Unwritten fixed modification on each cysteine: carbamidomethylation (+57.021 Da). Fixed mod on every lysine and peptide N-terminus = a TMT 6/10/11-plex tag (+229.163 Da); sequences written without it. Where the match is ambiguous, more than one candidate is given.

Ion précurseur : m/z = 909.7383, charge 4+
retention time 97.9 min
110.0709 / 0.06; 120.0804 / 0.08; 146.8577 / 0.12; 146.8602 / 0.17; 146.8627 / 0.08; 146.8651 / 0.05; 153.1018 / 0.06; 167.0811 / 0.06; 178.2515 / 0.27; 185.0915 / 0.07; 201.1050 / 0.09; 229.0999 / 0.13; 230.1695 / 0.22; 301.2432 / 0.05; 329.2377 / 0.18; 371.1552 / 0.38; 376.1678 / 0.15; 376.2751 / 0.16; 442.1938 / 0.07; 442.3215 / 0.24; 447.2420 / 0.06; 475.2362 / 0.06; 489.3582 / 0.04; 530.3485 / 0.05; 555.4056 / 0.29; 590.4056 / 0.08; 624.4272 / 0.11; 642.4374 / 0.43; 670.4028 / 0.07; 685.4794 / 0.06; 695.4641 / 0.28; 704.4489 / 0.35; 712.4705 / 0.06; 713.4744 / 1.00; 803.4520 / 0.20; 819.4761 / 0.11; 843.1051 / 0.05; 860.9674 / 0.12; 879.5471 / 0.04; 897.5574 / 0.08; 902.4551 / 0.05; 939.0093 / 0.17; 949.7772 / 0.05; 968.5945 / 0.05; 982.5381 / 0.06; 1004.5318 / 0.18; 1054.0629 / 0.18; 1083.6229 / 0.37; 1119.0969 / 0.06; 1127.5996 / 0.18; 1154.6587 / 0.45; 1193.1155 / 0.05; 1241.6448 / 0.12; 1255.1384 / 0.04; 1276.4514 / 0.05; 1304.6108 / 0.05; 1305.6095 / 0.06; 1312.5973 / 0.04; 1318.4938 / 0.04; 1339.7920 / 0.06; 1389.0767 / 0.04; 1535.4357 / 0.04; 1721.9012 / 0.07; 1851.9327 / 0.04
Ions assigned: 376.2751 y1+ +K; 489.3582 y2+ +L; 590.4056 y3+ +T; 704.4489 y4+ +N; 819.4761 y5+ +N[+0.9840]; 982.5381 y6+ +Y; 1339.7920 y7+ +K; 670.4028 y7++; 803.4520 y9++ +HE; 329.2377 b1+ +V; 442.3215 b2+ +I; 555.4056 b3+ +I; 642.4374 b4+ +S; 713.4744 b5+ +A; 897.5574 b7+ +PS; 968.5945 b8+ +A; 1083.6229 b9+ +D; 1154.6587 b10+ +A; 624.4272 b4-H2O+; 695.4641 b5-H2O+; 879.5471 b7-H2O+; 301.2432 a1+; 685.4794 a5+; 167.0811 internal-PS-H2O; 185.0915 internal-PS; 201.1050 internal-PM-CO; 229.0999 internal-PM; 371.1552 internal-PSAD; 376.1678 internal-PMF; 442.1938 internal-PSADA; 475.2362 internal-PMFV; 110.0709 imm. H; 120.0804 imm. F; 230.1695 whole tag
ID: VIISAPSADAPMFVMGVNHEKYN[+0.9840]NTLK as its M+1 isotope
Chance of being right: 85%
Mods: deamidation on N23 | Calculated mass: 3633.9507 Da | Intensity explained: 70% | Bonds covered: 17 of 26 | Residues the ladder does not order: P6-S7, P11-N18, H19-E20

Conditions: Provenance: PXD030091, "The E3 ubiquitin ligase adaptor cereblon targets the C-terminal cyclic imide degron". The study covers Homo sapiens and Bos taurus. S-trap cleanup and on-trap trypsin digestion (47 °C, 1 h); TMT isobaric labelling quenched with Tris; high-pH reversed-phase fractionation quenched with formic acid; LC-MS/MS on Orbitrap Fusion Lumos. Digestion of the proteins employed trypsin. Spectra were acquired by HCD fragmentation; the instrument was Orbitrap Fusion Lumos.